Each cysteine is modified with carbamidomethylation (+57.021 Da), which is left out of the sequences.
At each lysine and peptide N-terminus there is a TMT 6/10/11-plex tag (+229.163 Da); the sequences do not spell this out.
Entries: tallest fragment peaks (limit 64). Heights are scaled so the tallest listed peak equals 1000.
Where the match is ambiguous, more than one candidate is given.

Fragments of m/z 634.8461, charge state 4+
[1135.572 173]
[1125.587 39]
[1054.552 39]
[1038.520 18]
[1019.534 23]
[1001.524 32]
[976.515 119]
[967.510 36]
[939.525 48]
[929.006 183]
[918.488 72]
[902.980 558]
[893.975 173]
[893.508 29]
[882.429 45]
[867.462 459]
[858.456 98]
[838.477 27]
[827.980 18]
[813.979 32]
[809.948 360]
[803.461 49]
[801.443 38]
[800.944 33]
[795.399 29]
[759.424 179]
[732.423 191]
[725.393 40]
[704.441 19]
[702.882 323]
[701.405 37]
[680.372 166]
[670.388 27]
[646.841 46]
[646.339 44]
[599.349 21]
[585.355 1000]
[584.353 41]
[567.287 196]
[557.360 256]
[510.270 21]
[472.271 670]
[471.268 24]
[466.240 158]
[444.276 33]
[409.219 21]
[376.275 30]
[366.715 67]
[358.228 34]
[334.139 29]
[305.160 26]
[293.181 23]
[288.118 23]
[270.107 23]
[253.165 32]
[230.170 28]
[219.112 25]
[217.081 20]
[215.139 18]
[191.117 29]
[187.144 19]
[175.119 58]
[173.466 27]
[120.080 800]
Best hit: GANIFADTLLRPGVSDLTGSFR
Probability correct: 99%
Mods: only the fixed ones
Calculated monoisotopic mass: 2535.3648 Da
Mass error: -3.8 ppm
Matched intensity: 93%
Bonds covered: 19 of 21
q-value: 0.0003
Source protein: Dolichol-phosphate mannosyltransferase subunit 1 (CTHT_0030470, G0S3S5)
Residues: 152-173
Organism: Chaetomium thermophilum
Measured neutral mass: 2535.355 Da
Stretches of unproven order: G13-V14, S20-F21
Matched peaks:
[1135.572 173] = y11
[1125.587 39] = y21^2
[1054.552 39] = none
[1038.520 18] = y10
[1019.534 23] = b8
[1001.524 32] = b8-H2O
[976.515 119] = y18^2
[967.510 36] = y18-H2O^2
[939.525 48] = none
[929.006 183] = b16^2
[918.488 72] = b7
[902.980 558] = y17^2
[893.975 173] = y17-H2O^2
[893.508 29] = none
[882.429 45] = y8
[867.462 459] = y16^2
[858.456 98] = y16-H2O^2
[838.477 27] = none
[827.980 18] = b14^2
[813.979 32] = none
[809.948 360] = y15^2
[803.461 49] = b6
[801.443 38] = y15-NH3^2
[800.944 33] = y15-H2O^2
[795.399 29] = y7
[759.424 179] = y14^2
[732.423 191] = b5
[725.393 40] = none
[704.441 19] = none
[702.882 323] = y13^2
[701.405 37] = b11^2
[680.372 166] = y6
[670.388 27] = none
[646.841 46] = y12^2 isotope
[646.339 44] = y12^2
[599.349 21] = none
[585.355 1000] = b4
[584.353 41] = none
[567.287 196] = y5
[557.360 256] = a4
[510.270 21] = none
[472.271 670] = b3
[471.268 24] = none
[466.240 158] = y4
[444.276 33] = a3
[409.219 21] = y3
[376.275 30] = none
[366.715 67] = none
[358.228 34] = b2
[334.139 29] = internal-FAD
[305.160 26] = y2-NH3
[293.181 23] = none
[288.118 23] = internal-ADT
[270.107 23] = internal-ADT-H2O
[253.165 32] = none
[230.170 28] = intact tag
[219.112 25] = internal-FA
[217.081 20] = internal-DT
[215.139 18] = internal-TL
[191.117 29] = internal-FA-CO
[187.144 19] = internal-TL-CO
[175.119 58] = y1
[173.466 27] = none
[120.080 800] = immonium F

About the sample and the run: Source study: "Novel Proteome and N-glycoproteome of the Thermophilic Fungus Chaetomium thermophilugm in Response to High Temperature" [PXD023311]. Sample origin: Thermochaetoides thermophila. Experimental condition: strain: CGMCC 3.17990; material: mycelium; medium: CCM medium; time: 3 days growth; temperature: 30, 50 and 55 °C mixed in one TMT set; fraction: 8. The peptides result from digestion with trypsin. The peptide ions were fragmented by HCD; the mass spectrometer was Q Exactive Plus.